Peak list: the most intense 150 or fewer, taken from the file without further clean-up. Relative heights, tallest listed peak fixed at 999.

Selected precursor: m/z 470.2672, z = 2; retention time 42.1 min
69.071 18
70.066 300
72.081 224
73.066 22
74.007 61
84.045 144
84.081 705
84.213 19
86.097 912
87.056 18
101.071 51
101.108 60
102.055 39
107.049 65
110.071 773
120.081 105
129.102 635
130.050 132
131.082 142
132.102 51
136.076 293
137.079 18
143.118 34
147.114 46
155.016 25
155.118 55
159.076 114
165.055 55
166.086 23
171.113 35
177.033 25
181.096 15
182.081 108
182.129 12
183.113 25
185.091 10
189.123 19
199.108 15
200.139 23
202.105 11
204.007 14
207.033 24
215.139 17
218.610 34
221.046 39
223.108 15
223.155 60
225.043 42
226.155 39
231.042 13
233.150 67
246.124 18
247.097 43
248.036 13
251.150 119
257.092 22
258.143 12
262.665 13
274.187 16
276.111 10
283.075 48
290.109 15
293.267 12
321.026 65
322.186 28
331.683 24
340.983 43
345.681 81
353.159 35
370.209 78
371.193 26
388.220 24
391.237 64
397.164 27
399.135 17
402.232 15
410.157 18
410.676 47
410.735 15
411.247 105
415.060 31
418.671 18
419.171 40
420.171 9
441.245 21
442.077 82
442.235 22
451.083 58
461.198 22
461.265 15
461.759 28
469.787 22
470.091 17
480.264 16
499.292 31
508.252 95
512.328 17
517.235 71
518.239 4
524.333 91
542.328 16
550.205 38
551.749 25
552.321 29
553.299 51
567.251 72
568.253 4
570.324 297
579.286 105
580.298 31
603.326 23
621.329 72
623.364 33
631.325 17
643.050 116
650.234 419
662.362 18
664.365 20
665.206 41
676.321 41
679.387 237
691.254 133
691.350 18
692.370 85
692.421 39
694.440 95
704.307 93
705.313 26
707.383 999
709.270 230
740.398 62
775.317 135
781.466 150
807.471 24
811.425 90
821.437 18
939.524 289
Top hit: KAADLAHIT, 0.95
Formula: C41H70N12O13
Error: +1.4 ppm
Matched intensity: 43%
Backbone bonds with an ion: 6 of 8
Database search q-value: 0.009
Source protein: DNA replication factor Cdt1 (CDT1, Q9H211)
Residues: 525-533
Species: Homo sapiens
Order not fixed by the main ion series: A3-L5
Annotation:
84.081 → Imm-K-NH3
86.097 → Imm-L/I
101.108 → a1
102.055 → y1-H2O
110.071 → Imm-H
182.129 → b2-H2O
183.113 → b2-NH3
185.091 → b4-NH3²⁺
200.139 → b2
215.139 → y2-H2O
233.150 → y2
322.186 → internal LAH
345.681 → b7-NH3²⁺
370.209 → y3
371.193 → internal AADL
410.735 → b8²⁺
441.245 → y4
461.265 → prec-H2O²⁺
461.759 → prec-NH3²⁺
499.292 → b5
542.328 → a6
553.299 → b6-NH3
570.324 → b6
679.387 → a7
707.383 → b7
740.398 → y7
811.425 → y8
939.524 → prec

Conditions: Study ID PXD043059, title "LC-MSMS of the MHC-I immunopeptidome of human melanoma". Derived from Homo sapiens. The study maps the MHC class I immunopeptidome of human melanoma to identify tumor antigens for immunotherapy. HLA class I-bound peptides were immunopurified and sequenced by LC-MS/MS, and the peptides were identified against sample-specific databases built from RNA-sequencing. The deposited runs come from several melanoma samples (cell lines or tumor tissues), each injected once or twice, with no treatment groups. Sample details: extract: MHC class I immunoprecipitated peptides. The peptides were analyzed without enzymatic digestion. Measured on orbitrap.